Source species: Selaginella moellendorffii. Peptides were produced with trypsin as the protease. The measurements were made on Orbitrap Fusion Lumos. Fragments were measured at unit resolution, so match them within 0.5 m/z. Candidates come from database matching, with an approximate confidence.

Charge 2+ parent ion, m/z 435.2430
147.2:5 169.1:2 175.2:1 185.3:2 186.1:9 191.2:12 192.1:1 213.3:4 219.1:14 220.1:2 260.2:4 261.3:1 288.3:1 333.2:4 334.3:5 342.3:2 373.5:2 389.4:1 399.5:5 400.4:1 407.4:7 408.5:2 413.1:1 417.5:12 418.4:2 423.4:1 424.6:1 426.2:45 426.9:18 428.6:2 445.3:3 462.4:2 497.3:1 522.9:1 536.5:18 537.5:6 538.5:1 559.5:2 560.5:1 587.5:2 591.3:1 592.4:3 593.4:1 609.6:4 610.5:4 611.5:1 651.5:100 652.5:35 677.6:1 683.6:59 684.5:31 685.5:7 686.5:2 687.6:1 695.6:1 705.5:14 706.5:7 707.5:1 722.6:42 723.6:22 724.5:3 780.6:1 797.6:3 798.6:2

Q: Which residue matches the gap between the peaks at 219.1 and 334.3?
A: Here the gap is 115.2, a match for aspartate (D) with its residue mass of 115.0.

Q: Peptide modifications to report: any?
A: Modifications to report: none.

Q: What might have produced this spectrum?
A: FADYLLK
Chance of being right: 99%

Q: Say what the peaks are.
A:
147.2	y1
260.2	y2
536.5	y4
651.5	y5
722.6	y6
219.1	b2
334.3	b3
610.5	b5
592.4	b5-H2O
191.2	a2
705.5	b6-H2O or y6-NH3
426.2	precursor-H2O++
537.5	y4 13C
593.4	b5-H2O 13C
611.5	b5 13C
652.5	y5 13C

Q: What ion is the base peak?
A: For m/z 651.5, the assignment is y5: the last 5 residues (DYLLK), charge 1+.

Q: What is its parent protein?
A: Alpha-1,4 glucan phosphorylase (SELMODRAFT_164611, D8QTF4), residues 541 to 547.

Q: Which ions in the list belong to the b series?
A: b2, b3 and b5.